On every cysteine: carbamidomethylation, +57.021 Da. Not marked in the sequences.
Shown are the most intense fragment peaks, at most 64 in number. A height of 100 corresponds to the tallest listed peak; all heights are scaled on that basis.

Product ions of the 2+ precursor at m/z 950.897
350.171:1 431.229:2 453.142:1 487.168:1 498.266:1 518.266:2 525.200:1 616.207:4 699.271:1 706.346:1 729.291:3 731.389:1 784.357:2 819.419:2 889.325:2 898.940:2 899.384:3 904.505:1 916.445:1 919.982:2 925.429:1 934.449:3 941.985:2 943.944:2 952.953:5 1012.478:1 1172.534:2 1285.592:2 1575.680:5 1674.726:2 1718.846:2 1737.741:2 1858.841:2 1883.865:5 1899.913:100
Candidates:
1. YYCELCLDDM[Oxidation]LYAR, probability 90%
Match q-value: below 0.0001
Protein's organism: Mus musculus
Precursor neutral mass: 1899.779 Da
Order taken from the database: Y2-C3, D9-R14
Explained peaks:
| m/z | ion |
|---|---|
| 487.168 | b3+ |
| 616.207 | b4+ |
| 729.291 | b5+ |
| 784.357 | y6+ |
| 889.325 | b6+ |
| 899.384 | y7+ |
| 1012.478 | y8+ |
| 1285.592 | y10+ |
| 1737.741 | y13+ |

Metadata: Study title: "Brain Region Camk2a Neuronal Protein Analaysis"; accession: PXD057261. Sample origin: Mus musculus. Sample conditions: extract: BONCAT-labelled protein enrichment (DBCO beads). Digestion: trypsin. Note that the instrument was timsTOF Pro.